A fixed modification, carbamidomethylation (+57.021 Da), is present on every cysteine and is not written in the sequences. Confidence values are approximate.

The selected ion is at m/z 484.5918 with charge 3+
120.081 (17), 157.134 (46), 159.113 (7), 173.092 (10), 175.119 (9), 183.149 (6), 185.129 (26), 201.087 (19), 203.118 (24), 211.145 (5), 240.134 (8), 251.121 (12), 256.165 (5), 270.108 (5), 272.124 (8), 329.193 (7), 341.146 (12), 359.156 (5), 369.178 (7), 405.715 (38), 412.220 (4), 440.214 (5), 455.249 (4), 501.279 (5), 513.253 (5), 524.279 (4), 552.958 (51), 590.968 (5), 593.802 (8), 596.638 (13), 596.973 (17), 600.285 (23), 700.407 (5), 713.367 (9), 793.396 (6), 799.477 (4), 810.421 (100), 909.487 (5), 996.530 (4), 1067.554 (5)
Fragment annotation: 175.12 -> y1 +R; 513.25 -> y4 +NSH; 600.29 -> y5 +S; 713.37 -> y6 +L; 810.42 -> y7 +P; 405.72 -> y7++; 909.49 -> y8 +V; 455.25 -> y8++; 996.53 -> y9 +S; 1067.55 -> y10 +A; 185.13 -> b2 +AL; 256.17 -> b3 +A; 793.40 -> y7-NH3; 157.13 -> a2; 173.09 -> int(AE-CO); 183.15 -> int(PL-CO); 201.09 -> int(AE); 211.15 -> int(PL); 272.12 -> int(AEA); 359.16 -> int(AEAS); 412.22 -> int(PLSN)
Ranked matches:
1) ALAEASVPLSNSHR, 99%
PTMs: none
Chemical formula: C61H102N20O21
Intensity explained: 61%
Measured neutral mass: 1450.754 Da

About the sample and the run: Origin (species): Homo sapiens. These are HCD spectra.